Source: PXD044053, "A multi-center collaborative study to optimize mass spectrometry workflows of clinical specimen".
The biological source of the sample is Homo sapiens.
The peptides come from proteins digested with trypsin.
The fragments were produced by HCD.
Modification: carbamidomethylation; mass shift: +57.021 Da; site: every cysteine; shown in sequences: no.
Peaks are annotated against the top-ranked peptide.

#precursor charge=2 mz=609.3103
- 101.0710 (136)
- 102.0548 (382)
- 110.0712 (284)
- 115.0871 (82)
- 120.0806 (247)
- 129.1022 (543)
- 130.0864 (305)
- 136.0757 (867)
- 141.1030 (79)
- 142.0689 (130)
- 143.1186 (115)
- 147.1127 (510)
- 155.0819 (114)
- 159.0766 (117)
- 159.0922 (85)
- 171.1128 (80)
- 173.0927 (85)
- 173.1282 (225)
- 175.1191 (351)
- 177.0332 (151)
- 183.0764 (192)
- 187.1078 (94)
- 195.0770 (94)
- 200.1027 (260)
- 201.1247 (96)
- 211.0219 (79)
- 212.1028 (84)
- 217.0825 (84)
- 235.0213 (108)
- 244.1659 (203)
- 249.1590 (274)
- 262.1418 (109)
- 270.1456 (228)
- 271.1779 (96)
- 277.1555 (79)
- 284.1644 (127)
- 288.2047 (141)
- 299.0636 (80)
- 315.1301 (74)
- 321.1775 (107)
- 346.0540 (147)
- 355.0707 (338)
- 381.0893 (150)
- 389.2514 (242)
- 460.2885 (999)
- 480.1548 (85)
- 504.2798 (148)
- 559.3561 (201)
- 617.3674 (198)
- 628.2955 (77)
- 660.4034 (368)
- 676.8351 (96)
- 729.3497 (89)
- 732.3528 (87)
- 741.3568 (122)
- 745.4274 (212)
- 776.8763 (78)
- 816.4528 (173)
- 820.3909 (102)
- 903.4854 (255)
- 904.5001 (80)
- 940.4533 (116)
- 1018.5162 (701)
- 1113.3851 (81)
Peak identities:
y1 +R	175.1191
y2 +L	288.2047
y4 +SE	504.2798
y5 +L	617.3674
y6 +Q	745.4274
y7 +A	816.4528
y8 +S	903.4854
y9 +D	1018.5162
b2 +AQ	200.1027
b3 +D	315.1301
y2-NH3	271.1779
b2-NH3	183.0764
Q immonium	101.0710
E immonium	102.0548
Best candidate: AQDSAQLSELR - confident
PTMs: none
Theoretical neutral mass: 1216.6048 Da
Precursor error: +1.0 ppm
Cleavages seen: 8 of 10
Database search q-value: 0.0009
Observed mass: 1216.606 Da